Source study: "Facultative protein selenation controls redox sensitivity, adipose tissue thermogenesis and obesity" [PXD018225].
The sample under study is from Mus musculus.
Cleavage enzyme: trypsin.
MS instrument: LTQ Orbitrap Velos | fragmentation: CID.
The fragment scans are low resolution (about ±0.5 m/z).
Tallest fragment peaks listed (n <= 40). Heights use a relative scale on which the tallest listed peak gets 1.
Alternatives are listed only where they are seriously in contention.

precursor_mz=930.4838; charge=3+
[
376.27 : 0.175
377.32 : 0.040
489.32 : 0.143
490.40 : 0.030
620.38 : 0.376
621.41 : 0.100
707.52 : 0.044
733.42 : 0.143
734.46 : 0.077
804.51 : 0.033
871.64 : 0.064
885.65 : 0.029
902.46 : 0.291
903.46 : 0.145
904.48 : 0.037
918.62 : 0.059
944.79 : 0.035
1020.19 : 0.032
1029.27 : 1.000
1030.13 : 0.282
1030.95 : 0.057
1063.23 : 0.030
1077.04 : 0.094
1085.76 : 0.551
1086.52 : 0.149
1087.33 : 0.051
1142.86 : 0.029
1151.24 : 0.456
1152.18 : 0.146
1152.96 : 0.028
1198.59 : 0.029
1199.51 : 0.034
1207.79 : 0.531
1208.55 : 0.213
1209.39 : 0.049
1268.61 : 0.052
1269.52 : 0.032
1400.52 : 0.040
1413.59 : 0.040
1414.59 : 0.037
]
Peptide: (tmt)-WQASSLPADDLC(nem)TENAIMLK(tmt) (confidence 90%)
Elemental formula: C117[13C]8H199N27[15N]2O38S2
Precursor mass error: +4.1 ppm
Explained intensity: 74%
Bond coverage: 8 of 19
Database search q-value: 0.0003
Source protein: Cytoplasmic dynein 1 heavy chain 1 (Dync1h1, Q9JHU4)
Location: 3560-3579
Organism: Mus musculus
Residues whose order the peaks leave open: W1-L6, P7-L11, C12-E14
Peak assignments: [(376.27, "y1"), (377.32, "y1 isotope"), (489.32, "y2"), (490.40, "y2 isotope"), (620.38, "y3"), (621.41, "y3 isotope"), (707.52, "b11^2+"), (733.42, "y4"), (734.46, "y4 isotope"), (804.51, "y5"), (902.46, "b6"), (903.46, "b6 isotope"), (918.62, "y6"), (1029.27, "b16^2+"), (1085.76, "b17^2+"), (1151.24, "b18^2+"), (1198.59, "b19-H2O^2+"), (1207.79, "b19^2+"), (1413.59, "b11"), (1414.59, "b11 isotope")]